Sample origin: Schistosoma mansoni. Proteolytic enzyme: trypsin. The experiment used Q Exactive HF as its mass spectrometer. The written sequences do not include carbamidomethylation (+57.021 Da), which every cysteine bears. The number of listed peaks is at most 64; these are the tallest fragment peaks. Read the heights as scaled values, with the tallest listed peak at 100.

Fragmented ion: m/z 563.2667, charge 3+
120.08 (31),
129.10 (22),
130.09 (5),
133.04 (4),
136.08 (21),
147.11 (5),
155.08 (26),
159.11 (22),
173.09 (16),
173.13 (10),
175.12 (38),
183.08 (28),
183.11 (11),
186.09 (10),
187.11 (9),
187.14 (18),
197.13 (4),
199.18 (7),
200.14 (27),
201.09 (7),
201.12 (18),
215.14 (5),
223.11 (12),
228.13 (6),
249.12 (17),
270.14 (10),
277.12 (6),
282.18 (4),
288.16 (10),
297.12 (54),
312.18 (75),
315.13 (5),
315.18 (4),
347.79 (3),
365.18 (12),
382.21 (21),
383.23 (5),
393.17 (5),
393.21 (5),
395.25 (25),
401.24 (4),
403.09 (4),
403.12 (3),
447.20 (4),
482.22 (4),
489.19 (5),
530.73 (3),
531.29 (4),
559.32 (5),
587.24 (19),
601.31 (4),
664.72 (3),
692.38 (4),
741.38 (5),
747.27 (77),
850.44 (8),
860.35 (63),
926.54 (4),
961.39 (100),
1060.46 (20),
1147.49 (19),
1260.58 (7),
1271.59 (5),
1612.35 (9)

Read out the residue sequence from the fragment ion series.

The precursor at m/z 563.2667, charge 3+, has a neutral mass of 1686.778 Da.

y ladder, read from the C-terminal end, beginning with water plus a proton (19.018):
y1 175.12: +156.10 = R
y2 312.18: +137.06 = H
y4 587.24: +275.06 = a gap consistent with C(+57.02) + D
y5 747.27: +160.03 = C(+57.02)
y6 860.35: +113.08 = L/I
y7 961.39: +101.04 = T
y8 1060.46: +99.07 = V
y9 1147.49: +87.03 = S
y10 1260.58: +113.09 = L/I
How far from the last y ion to MH+? 427.21 = an open gap

b ions read from the N-terminal end; the starting point is a proton (1.007):
b2 201.09: +200.08 = a gap consistent with A + E
b3 315.13: +114.04 = N

The complement of y 1260.58 lies 113.08 from b 315.13: L/I

So far the sequence reads [gap 200.08]NLLSVTLC[gap 275.06]HR, with masses in place of the unread parts. Each L may be isoleucine.

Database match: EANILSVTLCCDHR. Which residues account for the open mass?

The gap of 200.08 is EA, calculated 200.080.
The gap of 275.06 is C[+57.0215]D, calculated 275.058.
The whole peptide comes to 1686.782 Da, against 1686.778 measured.

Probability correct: 0.99
Assigned peaks: 133.04 imm C(cam) | 159.11 int SV-CO | 173.09 a(2) | 173.13 int LS-CO | 175.12 y(1) | 183.08 b(2)-H2O | 183.11 int LS-H2O | 186.09 int AN | 187.11 int SV | 187.14 int TL-CO | 197.13 int TL-H2O | 200.14 int NI-CO | 201.09 b(2) | 201.12 int LS | 215.14 int TL | 228.13 int NI | 270.14 int SVT-H2O | 288.16 int SVT | 297.12 b(3)-H2O | 312.18 y(2) | 315.13 b(3) | 401.24 int LSVT | 530.73 y(8)++ | 587.24 y(4) | 747.27 y(5) | 860.35 y(6) | 961.39 y(7) | 1060.46 y(8) | 1147.49 y(9) | 1260.58 y(10)